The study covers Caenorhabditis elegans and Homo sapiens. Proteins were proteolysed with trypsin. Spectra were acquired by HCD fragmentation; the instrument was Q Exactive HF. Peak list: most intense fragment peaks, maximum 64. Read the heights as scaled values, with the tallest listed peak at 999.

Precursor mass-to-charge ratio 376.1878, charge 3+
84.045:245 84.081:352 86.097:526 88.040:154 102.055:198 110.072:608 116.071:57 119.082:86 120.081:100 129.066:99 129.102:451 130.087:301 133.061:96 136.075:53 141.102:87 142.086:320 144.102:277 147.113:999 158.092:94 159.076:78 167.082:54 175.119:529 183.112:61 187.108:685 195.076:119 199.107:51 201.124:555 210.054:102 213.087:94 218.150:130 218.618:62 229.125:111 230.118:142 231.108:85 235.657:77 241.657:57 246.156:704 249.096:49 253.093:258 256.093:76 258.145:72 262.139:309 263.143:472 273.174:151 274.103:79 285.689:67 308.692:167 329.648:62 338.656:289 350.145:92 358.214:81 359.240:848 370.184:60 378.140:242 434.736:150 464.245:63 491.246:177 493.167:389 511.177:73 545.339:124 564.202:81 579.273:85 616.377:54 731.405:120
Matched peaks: y1 (175.119), y2 (246.156), y3 (359.240), y4 (545.339), y4^2+ (273.174), y5 (616.377), y5^2+ (308.692), y6 (731.405), y7^2+ (434.736), b4 (511.177), b4^2+ (256.093), y1-17 (158.092), b3-18 (378.140), b4-18 (493.167), b5-18 (564.202), a1 (102.055), prec-18^3+ (370.184), immonium E-18 (84.045), immonium L/I (86.097), immonium D (88.040), immonium H (110.072)
Proposed sequence: EEHDAK[Carboxymethyl]IAR
Chance of being right: 0.75
Measured neutral mass: 1125.542 Da